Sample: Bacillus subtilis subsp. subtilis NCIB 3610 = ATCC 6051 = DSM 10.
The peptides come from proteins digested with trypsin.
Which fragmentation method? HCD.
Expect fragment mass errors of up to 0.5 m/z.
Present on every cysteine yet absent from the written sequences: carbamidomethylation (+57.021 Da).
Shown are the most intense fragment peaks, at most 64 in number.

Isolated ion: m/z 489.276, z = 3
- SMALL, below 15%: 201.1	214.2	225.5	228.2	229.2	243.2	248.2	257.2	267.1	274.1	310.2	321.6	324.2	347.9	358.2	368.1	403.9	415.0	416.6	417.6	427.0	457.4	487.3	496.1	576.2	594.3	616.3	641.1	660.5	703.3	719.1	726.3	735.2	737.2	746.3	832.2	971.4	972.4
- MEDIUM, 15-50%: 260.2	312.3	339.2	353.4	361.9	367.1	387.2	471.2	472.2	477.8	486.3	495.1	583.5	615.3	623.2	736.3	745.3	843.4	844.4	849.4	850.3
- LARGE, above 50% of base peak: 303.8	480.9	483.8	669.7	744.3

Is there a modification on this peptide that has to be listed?
None to report.

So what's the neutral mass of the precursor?
The neutral mass is 1464.806 Da, from (m/z − 1.00728) × 3.

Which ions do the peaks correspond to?
274.1  y2
387.2  y3
486.3  y4
615.3  y5
744.3  y6
843.4  y7
583.5  y10^2
669.7  y12^2
495.1  b5
248.2  b5^2
623.2  b6
312.3  b6^2
361.9  b7^2
487.3  y4 13C
496.1  b5 13C
616.3  y5 13C
745.3  y6 13C

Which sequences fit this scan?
{"KGDGHKVEEVLVR": "99%"}

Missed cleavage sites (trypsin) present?
2 found, after K1 and K6.

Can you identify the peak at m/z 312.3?
m/z 312.3 is b6^2: the first 6 residues (KGDGHK), charge 2+.

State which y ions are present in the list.
y2, y3, y4, y5, y6, y7, y10 and y12.

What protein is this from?
Pantothenate kinase (coaA, P54556), residues 305 to 317.